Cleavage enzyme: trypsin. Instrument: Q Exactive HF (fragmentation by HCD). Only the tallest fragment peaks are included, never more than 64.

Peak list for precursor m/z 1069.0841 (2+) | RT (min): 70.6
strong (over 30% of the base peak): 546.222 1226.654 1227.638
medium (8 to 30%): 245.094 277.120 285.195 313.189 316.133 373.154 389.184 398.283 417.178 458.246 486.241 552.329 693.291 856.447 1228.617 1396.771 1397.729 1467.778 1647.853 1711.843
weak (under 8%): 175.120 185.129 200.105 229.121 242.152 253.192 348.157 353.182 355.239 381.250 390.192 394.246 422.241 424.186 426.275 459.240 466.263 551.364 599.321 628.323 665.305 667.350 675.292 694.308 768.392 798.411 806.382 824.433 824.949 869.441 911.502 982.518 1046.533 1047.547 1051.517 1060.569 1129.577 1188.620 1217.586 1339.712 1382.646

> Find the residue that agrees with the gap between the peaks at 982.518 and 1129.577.
Here the gap is 147.059, a match for phenylalanine (F) with its residue mass of 147.068.

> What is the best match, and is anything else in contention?
IAAGLPM(ox)AGIPFLTTDLTYR - 99%

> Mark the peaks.
175.120	y1
667.350	y5
768.392	y6
869.441	y7
982.518	y8
1129.577	y9
1226.654	y10
1339.712	y11
1396.771	y12
1467.778	y13
1711.843	y15
856.447	y15^2+
185.129	b2
313.189	b4
426.275	b5
798.411	b9
911.502	b10
285.195	a4
1060.569	parent-NH3^2+
200.105	int AAG
242.152	int AGL
316.133	int PM(ox)A
373.154	int PM(ox)AG
389.184	int M(ox)AGI
486.241	int PM(ox)AGI

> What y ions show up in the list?
y1, y5, y6, y7, y8, y9, y10, y11, y12, y13 and y15.

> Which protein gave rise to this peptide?
Transmembrane protein 126A (TMEM126A, Q9H061), residues 65 to 84.